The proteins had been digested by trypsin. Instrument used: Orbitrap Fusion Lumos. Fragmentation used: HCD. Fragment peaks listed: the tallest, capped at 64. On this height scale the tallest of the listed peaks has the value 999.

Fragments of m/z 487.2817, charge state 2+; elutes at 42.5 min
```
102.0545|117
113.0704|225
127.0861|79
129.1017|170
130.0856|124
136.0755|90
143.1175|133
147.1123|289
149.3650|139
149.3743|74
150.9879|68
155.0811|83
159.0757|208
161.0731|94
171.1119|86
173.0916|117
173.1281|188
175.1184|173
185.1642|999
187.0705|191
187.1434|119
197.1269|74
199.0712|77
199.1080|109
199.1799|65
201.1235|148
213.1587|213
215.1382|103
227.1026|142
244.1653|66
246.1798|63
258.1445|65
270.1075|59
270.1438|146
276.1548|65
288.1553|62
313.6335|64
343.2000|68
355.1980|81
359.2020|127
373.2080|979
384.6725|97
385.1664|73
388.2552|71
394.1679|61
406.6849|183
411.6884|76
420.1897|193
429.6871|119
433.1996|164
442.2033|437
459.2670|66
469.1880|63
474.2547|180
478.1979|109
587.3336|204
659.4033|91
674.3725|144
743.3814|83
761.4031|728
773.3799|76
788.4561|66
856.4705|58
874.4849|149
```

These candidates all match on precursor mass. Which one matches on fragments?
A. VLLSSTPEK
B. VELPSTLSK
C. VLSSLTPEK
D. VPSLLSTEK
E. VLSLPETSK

VLSSLTPEK, listed as C. b and y ion matches: 7 for A, 2 for B, 9 for C, 4 for D and 5 for E.

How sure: 99%
Fragment matches:
ion	m/z
a2	185.1642
y3	373.2080
y7	761.4031
y1	147.1123
b2	213.1587
y5	587.3336
internal-LS-CO	173.1281
y4	474.2547
y1-H2O	129.1017
y8	874.4849
internal-LS	201.1235
internal-LSS-H2O	270.1438
y6	674.3725
internal-PE	227.1026
y1-NH3	130.0856
internal-LT-CO	187.1434
imm(E)	102.0545
internal-TP	199.1080
internal-LT	215.1382
internal-TP-CO	171.1119
y3-H2O	355.1980
internal-LT-H2O	197.1269
y2-H2O	258.1445
y2	276.1548
internal-LSS	288.1553
y8-H2O	856.4705